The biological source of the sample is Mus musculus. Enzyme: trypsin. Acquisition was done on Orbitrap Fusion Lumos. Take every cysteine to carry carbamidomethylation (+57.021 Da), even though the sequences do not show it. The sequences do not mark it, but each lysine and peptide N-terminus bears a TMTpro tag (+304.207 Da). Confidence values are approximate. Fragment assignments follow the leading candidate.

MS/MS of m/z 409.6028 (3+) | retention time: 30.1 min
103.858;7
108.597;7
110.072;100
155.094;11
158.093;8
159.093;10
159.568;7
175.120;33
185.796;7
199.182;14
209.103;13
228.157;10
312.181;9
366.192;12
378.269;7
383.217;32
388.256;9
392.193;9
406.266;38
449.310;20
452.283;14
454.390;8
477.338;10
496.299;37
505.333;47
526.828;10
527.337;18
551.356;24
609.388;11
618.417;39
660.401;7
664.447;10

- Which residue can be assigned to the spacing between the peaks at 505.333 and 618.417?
  The residue mass of leucine or isoleucine (L/I) is 113.084, which matches the gap of 113.084.

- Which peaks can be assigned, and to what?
  175.120 y1 | 312.181 y2 | 383.217 y3 | 496.299 y4 | 609.388 y5 | 406.266 b1 | 505.333 b2 | 618.417 b3 | 158.093 y1-17 | 366.192 y3-17 | 378.269 a1 | 477.338 a2 | 209.103 int AH | 110.072 immonium H

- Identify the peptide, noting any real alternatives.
  TVLIIAHR
Match probability: 0.90
Competing matches: TVLLIAHR (confidence 0.05)
I/L variants: identical fragment masses.

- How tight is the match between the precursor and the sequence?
  The error is +2.8 ppm, given a calculated m/z of 409.6017.

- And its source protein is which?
  ABC-type oligopeptide transporter ABCB9 (Abcb9, Q9JJ59), residues 689 to 696; number of other genes with the same peptide: 2.

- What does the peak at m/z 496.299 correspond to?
  m/z 496.299 is y4: the last 4 residues (IAHR), charge 1+.